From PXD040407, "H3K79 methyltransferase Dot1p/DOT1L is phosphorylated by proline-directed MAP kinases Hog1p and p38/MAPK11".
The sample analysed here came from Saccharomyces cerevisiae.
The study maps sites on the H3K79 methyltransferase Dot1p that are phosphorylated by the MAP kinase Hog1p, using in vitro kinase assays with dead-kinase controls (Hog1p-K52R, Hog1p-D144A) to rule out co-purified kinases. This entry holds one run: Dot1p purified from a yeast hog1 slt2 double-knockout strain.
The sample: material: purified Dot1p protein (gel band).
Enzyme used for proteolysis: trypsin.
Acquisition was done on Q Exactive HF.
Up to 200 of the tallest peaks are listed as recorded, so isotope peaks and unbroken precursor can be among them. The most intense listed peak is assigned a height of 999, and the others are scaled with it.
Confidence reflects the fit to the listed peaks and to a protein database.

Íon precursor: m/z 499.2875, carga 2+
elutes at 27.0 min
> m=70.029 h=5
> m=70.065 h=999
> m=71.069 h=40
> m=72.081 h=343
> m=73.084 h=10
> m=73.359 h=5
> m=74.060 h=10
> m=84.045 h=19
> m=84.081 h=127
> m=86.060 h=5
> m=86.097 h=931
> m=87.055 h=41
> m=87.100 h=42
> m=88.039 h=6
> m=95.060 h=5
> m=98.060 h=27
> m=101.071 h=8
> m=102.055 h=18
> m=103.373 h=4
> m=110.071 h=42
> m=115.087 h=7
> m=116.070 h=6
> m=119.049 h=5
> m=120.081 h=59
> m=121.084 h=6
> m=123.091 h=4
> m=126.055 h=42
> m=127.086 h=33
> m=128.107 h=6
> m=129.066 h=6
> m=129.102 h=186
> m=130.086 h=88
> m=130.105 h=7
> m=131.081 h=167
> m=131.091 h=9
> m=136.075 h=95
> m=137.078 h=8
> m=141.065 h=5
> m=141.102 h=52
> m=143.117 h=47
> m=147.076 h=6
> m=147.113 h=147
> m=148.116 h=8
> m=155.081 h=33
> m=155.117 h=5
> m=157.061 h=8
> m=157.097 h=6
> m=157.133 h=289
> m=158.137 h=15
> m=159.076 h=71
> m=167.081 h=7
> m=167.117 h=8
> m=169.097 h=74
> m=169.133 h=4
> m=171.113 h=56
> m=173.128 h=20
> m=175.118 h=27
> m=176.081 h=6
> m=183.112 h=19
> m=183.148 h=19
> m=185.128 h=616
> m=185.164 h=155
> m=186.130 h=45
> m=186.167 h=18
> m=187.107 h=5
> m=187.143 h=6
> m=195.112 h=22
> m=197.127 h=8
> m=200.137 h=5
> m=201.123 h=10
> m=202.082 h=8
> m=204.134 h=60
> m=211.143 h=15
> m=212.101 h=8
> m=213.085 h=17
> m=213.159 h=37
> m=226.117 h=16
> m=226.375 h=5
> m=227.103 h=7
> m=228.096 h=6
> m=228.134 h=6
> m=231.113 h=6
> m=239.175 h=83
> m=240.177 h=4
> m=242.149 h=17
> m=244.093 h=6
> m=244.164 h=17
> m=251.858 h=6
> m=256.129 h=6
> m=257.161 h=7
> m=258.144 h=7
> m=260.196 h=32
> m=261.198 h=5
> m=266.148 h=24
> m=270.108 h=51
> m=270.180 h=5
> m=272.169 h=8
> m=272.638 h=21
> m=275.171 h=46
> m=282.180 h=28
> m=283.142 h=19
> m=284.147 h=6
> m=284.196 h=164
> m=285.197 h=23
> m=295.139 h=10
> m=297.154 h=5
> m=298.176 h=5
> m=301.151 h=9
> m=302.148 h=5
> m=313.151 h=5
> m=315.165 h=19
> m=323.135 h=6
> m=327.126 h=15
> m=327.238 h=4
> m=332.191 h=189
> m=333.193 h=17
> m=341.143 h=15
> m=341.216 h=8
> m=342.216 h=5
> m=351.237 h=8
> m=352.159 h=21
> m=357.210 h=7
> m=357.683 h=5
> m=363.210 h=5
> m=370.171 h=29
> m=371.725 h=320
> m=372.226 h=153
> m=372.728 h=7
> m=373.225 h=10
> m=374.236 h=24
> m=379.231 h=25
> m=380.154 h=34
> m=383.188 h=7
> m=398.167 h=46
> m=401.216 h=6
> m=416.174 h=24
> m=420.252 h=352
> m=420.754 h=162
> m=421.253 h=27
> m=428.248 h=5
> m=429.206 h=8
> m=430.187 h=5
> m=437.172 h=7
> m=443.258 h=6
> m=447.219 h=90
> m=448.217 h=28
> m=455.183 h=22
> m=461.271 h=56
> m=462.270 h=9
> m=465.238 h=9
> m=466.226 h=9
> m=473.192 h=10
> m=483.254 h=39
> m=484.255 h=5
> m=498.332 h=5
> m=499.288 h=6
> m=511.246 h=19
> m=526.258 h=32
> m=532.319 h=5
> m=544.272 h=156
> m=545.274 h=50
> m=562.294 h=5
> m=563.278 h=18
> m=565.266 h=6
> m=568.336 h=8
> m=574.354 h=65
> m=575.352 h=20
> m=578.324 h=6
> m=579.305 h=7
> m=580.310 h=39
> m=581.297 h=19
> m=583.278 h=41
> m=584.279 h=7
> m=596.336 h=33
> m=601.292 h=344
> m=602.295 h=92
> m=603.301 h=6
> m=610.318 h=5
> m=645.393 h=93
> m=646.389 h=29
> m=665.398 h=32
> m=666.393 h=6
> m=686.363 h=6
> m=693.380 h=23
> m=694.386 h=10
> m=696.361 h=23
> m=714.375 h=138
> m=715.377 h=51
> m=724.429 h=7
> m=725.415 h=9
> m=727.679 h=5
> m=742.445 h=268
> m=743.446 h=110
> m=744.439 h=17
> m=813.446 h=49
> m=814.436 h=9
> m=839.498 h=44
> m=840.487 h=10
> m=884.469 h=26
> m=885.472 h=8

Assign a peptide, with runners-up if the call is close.
  SAPPAISNLK - almost certain, 99%

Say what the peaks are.
70.07 imm P, 71.07 imm P iso1, 84.08 imm K-NH3, 86.10 imm L/I, 87.06 imm N, 87.10 imm L/I iso1, 129.10 y1-H2O, 130.09 y1-NH3, 130.11 y1-H2O iso1, 131.08 a2, 131.09 y1-NH3 iso1, 141.07 b2-H2O, 141.10 int(AP-CO), 147.11 y1, 148.12 y1 iso1, 157.13 int(AI-CO), 158.14 int(AI-CO) iso1, 159.08 b2, 167.12 int(PP-CO), 169.10 int(AP), 173.13 int(IS-CO), 183.11 int(IS-H2O), 185.13 int(AI), 186.13 int(AI) iso1, 195.11 int(PP), 201.12 int(IS), 202.08 int(SN), 228.13 a3, 256.13 b3, 260.20 y2, 261.20 y2 iso1, 266.15 int(APP), 282.18 int(PAI), 297.15 int(ISN-H2O), 315.17 int(ISN), 357.21 y3-NH3, 363.21 y7-NH3++, 371.73 y7++, 372.23 y7++ iso1, 372.73 y7++ iso2, 374.24 y3, 379.23 int(PPAI), 420.25 y8++, 420.75 y8++ iso1, 421.25 y8++ iso2, 428.25 int(ISNL), 443.26 y4-H2O, 461.27 y4, 462.27 y4 iso1, 483.25 int(PAISN), 484.26 int(PAISN) iso1, 499.29 precursor++, 574.35 y5, 575.35 y5 iso1, 580.31 int(PPAISN), 596.34 int(PAISNL), 645.39 y6, 724.43 y7-H2O, 725.42 y7-NH3, 742.45 y7, 743.45 y7 iso1, 839.50 y8

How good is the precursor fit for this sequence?
Error +0.1 ppm vs. calculated m/z 499.2875.

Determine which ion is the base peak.
It is imm P at m/z 70.065: the immonium ion of proline.